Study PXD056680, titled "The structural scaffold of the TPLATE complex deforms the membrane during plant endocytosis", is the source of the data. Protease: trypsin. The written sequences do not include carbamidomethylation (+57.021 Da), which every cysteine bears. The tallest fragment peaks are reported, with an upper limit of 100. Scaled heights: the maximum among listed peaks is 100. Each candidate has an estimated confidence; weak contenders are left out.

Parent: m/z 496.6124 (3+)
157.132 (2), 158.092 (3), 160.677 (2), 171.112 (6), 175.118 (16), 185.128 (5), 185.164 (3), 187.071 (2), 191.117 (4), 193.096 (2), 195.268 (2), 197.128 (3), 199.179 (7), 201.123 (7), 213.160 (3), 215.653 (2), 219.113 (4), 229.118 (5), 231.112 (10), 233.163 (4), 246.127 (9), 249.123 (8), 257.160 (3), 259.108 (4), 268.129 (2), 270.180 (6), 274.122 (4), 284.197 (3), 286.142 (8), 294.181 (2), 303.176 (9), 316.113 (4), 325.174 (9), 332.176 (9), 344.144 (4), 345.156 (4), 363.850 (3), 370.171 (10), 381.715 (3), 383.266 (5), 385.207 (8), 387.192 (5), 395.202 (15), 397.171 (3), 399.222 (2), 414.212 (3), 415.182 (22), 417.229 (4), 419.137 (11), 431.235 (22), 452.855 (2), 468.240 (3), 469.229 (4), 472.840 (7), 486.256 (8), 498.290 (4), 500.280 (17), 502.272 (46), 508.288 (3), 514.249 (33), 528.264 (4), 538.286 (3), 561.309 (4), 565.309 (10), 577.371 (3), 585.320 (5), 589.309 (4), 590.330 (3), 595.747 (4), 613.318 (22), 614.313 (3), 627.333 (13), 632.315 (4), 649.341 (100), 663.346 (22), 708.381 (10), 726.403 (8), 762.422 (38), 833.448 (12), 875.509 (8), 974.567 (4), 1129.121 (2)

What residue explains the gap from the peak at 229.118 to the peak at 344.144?
Peak-to-peak difference 115.026; matches aspartate (D), residue mass 115.027.

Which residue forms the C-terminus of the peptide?
Arginine [R].

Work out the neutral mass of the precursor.
1486.815 Da; that is (m/z − 1.00728) times 3.

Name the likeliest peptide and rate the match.
VEDAVVLIFAQQR (0.99)

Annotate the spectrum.
- y1-NH3, 158.092
- int. AV, 171.112
- y1, 175.118
- int. VL-CO, 185.164
- int. DA, 187.071
- int. FA-CO, 191.117
- a2, 201.123
- int. VL, 213.160
- int. FA, 219.113
- b2, 229.118
- int. AVV, 270.180
- int. DAV, 286.142
- y2, 303.176
- int. EDA, 316.113
- y5^2+, 325.174
- b3, 344.144
- y6^2+, 381.715
- int. AVVL, 383.266
- int. DAVV, 385.207
- b4-H2O, 397.171
- y3-NH3, 414.212
- b4, 415.182
- y3, 431.235
- a5, 486.256
- y4, 502.272
- b5, 514.249
- a6, 585.320
- b6, 613.318
- y5-NH3, 632.315
- y5, 649.341
- b7, 726.403
- y6, 762.422
- y7, 875.509
- y8, 974.567

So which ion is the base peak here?
Identity of m/z 649.341: y5 - the last 5 residues (FAQQR), charge 1+.